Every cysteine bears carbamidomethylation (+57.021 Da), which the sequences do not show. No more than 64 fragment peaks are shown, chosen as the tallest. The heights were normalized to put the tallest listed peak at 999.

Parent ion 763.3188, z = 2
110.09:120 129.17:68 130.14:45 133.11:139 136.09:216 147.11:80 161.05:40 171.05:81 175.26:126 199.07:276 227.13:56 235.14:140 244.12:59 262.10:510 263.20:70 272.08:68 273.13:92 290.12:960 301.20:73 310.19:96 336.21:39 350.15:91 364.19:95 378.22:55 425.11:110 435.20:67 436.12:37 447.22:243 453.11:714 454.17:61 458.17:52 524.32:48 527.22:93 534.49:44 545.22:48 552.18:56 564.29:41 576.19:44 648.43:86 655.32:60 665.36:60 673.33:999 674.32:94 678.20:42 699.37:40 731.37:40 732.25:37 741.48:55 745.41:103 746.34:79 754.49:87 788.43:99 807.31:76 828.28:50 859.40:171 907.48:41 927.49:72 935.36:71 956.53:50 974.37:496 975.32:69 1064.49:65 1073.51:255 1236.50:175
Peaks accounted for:
147.11,y1
310.19,y2
447.22,y3
576.19,y4
673.33,y5
788.43,y6
859.40,y7
974.37,y8
1073.51,y9
1236.50,y10
290.12,b2
453.11,b3
552.18,b4
129.17,y1-H2O
655.32,y5-H2O
956.53,y8-H2O
272.08,b2-H2O
435.20,b3-H2O
133.11,a1
262.10,a2
425.11,a3
524.32,a4
754.49,precursor-H2O++
110.09,H immonium
136.09,Y immonium
454.17,b3 13C
674.32,y5 13C
975.32,y8 13C
First choice: CEYVDADPEHYK, 99%
Mods: only the fixed ones | Monoisotopic mass: 1524.6191 Da | Mass error: +2.6 ppm | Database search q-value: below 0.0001 | Precursor neutral mass: 1524.623 Da

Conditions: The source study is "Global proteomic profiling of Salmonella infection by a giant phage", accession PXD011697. Origin (species): Salmonella phage SPN3US. Recorded for this sample: material: cells; medium: M9CA medium with glucose. Protease for the digest: trypsin. MS instrument: Orbitrap Fusion Lumos. Fragment m/z values are accurate only to about 0.5.